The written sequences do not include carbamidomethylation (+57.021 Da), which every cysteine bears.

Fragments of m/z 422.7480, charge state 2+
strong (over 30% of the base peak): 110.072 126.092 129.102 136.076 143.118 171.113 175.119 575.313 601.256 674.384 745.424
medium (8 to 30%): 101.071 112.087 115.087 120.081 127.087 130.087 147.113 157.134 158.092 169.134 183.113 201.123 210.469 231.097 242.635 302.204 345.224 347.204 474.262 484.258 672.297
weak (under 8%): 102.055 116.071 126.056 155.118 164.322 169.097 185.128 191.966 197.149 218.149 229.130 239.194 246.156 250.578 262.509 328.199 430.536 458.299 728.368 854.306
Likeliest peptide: VAVTEVAR
Estimated confidence: 99%
Mods: none
Molecular formula: C36H65N11O12
Theoretical neutral mass: 843.4814 Da
Matched intensity: 52%
Bond coverage: 7 of 7
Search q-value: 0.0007
Species: Phaeodactylum tricornutum
Annotation: E immonium at 102.055 | R-NH3 immonium at 112.087 | a2 at 143.118 | y1-NH3 at 158.092 | b2 at 171.113 | y1 at 175.119 | int. VT-H2O at 183.113 | int. VT at 201.123 | y2-NH3 at 229.130 | int. TE at 231.097 | y2 at 246.156 | y3-NH3 at 328.199 | y3 at 345.224 | y4 at 474.262 | y5 at 575.313 | y6 at 674.384 | y7 at 745.424

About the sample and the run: The sample was taken from Phaeodactylum tricornutum. The study provides a reference proteome of the model diatom Phaeodactylum tricornutum under nitrogen shortage. Cells were grown for 7 days in triplicate flasks in nitrogen-rich (10N10P) or nitrate-free (00N10P) artificial seawater medium, and proteomes were compared by label-free quantitative proteomics. Recorded for this sample: strain: Pt1 CCMP2561; material: cells; time: 7 days. Digestion: trypsin. Instrument = Q Exactive HF; fragmentation = HCD.